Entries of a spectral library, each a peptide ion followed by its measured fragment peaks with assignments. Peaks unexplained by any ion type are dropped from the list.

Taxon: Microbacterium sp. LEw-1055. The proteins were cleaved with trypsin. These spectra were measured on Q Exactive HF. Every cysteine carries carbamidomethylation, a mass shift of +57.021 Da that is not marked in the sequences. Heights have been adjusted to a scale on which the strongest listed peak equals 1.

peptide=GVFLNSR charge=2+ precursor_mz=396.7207
72.081/0.450 = imm V
86.097/1.000 = imm L/I
120.081/0.792 = imm F
129.102/0.812 = a2
157.097/0.046 = b2
175.119/0.168 = y1
376.194/0.206 = y3
489.281/0.129 = y4
636.342/0.046 = y5
Estimated probability: 90%

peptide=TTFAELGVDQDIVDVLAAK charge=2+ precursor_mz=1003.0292
147.112/0.434 = y1
185.092/0.615 = b2-H2O
191.117/0.428 = internal FA-CO
201.087/0.573 = internal AE
203.103/0.243 = b2
218.150/0.507 = y2
219.113/0.755 = internal FA
249.124/0.456 = internal TF
289.186/0.394 = y3
302.147/0.135 = internal TFA-H2O
314.169/0.141 = internal AEL
320.161/0.167 = internal TFA
328.187/0.121 = internal DIV
332.161/1.000 = b3-H2O
348.156/0.555 = internal FAE
350.171/0.389 = b3
359.119/0.203 = internal DQD
399.222/0.120 = internal ELGV
402.271/0.772 = y4
421.209/0.219 = b4
501.340/0.564 = y5
532.237/0.219 = b5-H2O
550.247/0.130 = b5
616.367/0.191 = y6
645.321/0.138 = b6-H2O
715.428/0.201 = y7
1186.626/0.489 = y11
1285.681/0.174 = y12
1342.721/0.826 = y13
1455.790/0.151 = y14
Estimated probability: 99%

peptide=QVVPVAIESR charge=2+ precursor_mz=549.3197
84.045/0.075 = imm E-H2O
86.097/0.186 = imm L/I
101.071/0.068 = a1
169.134/0.487 = internal VP-CO
175.119/0.274 = y1
197.128/0.274 = internal VP
200.140/0.867 = a2
210.123/0.674 = b2-H2O
211.108/0.077 = b2-NH3
228.134/0.553 = b2
245.125/0.065 = y2-NH3
262.151/0.325 = y2
268.165/0.194 = internal PVA
309.192/0.242 = b3-H2O
327.201/0.086 = b3
504.277/0.066 = y4
575.316/0.389 = y5
674.381/0.081 = y6
771.437/1.000 = y7
870.506/0.258 = y8
Estimated probability: 99%

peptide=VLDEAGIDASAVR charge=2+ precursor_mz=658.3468
175.119/0.712 = y1
185.165/1.000 = a2
213.160/0.208 = b2
229.119/0.160 = internal LD
245.077/0.128 = internal DE
328.190/0.120 = b3
503.293/0.471 = y5
618.314/0.370 = y6
788.422/0.476 = y8
859.462/0.381 = y9
1103.528/0.415 = y11
Estimated probability: 99%

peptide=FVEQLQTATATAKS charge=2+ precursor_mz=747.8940
120.081/0.958 = imm F
200.140/0.161 = internal AK
219.149/1.000 = a2
229.118/0.036 = internal VE
234.146/0.167 = y2
240.098/0.243 = internal EQ-H2O
247.144/0.381 = b2
258.108/0.202 = internal EQ
305.185/0.038 = y3
353.183/0.123 = internal EQL-H2O
357.176/0.036 = internal VEQ
371.195/0.042 = internal EQL
376.184/0.047 = b3
477.269/0.052 = y5
504.245/0.038 = b4
578.313/0.063 = y6
649.348/0.071 = y7
750.396/0.142 = y8
861.446/0.050 = y9-NH3
878.453/0.060 = y9
991.553/0.056 = y10
1248.648/0.056 = y12
Estimated probability: 99%